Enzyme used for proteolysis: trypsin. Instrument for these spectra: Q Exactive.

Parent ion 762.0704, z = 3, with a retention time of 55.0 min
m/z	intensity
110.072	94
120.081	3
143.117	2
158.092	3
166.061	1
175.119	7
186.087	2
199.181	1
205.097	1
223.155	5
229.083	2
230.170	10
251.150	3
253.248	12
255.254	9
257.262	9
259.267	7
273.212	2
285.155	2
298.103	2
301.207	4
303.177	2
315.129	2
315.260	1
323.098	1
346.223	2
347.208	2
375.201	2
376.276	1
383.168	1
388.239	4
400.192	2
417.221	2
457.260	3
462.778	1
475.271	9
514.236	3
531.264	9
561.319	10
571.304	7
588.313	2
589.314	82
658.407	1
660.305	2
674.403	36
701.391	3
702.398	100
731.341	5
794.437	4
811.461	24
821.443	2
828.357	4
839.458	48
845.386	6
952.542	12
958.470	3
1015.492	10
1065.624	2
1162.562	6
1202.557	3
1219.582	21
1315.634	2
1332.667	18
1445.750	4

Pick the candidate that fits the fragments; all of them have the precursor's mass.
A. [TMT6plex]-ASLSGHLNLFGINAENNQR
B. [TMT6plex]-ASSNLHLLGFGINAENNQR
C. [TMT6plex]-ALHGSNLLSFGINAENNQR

It's B: [TMT6plex]-ASSNLHLLGFGINAENNQR.

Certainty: 0.99
Ion assignments: 702.398 b5 | 110.072 imm. H | 589.314 b4 | 839.458 b6 | 674.403 a5 | 811.461 a6 | 1219.582 y11 | 1332.667 y12 | 952.542 b7 | 1015.492 y9 | 230.170 intact tag | 561.319 a4 | 531.264 y4 | 475.271 b3 | 175.119 y1 | 571.304 b4-H2O | 845.386 y7 | 1162.562 y10 | 731.341 y6 | 223.155 int(LH-CO) | 301.207 b1 | 1445.750 y13 | 388.239 b2 | 828.357 y7-NH3 | 958.470 y8 | 158.092 y1-NH3 | 251.150 int(LH) | 1202.557 y11-NH3 | 120.081 imm. F | 514.236 y4-NH3 | 457.260 b3-H2O | 400.192 y3-NH3 | 417.221 y3 | 660.305 y5 | 821.443 b6-H2O | 273.212 a1 | 303.177 y2 | 315.129 int(NAE) | 375.201 int(LGFG) | 1315.634 y12-NH3 | 1065.624 b8 | 186.087 int(NA) | 285.155 int(GIN) | 205.097 int(GF)